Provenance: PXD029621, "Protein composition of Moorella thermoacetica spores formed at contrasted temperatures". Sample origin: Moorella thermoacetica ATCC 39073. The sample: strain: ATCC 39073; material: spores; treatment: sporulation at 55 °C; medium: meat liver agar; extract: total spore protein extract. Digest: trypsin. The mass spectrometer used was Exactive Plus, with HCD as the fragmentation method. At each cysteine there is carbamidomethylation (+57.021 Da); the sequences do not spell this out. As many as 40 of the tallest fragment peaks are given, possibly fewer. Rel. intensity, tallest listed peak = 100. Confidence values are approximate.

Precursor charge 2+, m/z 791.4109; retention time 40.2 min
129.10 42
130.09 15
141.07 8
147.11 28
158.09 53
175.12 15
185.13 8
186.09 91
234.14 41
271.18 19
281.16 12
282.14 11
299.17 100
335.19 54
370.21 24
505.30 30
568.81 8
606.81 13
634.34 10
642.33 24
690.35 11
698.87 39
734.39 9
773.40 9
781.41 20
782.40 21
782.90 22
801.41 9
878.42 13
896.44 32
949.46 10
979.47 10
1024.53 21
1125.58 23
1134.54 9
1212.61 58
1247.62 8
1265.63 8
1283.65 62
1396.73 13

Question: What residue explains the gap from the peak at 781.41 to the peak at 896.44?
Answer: Observed difference: 115.03. Matching residue: aspartate (D). Residue mass: 115.03.

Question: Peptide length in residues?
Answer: A total of 15 residues.

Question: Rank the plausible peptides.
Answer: NALASTKDFEGITSK
Reliability: confident

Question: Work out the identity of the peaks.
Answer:
147.11 y1+
234.14 y2+
335.19 y3+
505.30 y5+
634.34 y6+
781.41 y7+
896.44 y8+
1024.53 y9+
1125.58 y10+
1212.61 y11+
606.81 y11++
1283.65 y12+
642.33 y12++
1396.73 y13+
698.87 y13++
734.39 y14++
186.09 b2+
299.17 b3+
370.21 b4+
801.41 b8+
1134.54 b11+
1247.62 b12+
129.10 y1-H2O+
130.09 y1-NH3+
878.42 y8-H2O+
1265.63 y12-H2O+
690.35 y13-NH3++
281.16 b3-H2O+
282.14 b3-NH3+
158.09 a2+
271.18 a3+
782.40 precursor-H2O++
782.90 precursor-NH3++
185.13 int. AL

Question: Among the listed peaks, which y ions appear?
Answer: y1, y2, y3, y5, y6, y7, y8, y9, y10, y11, y12, y13 and y14.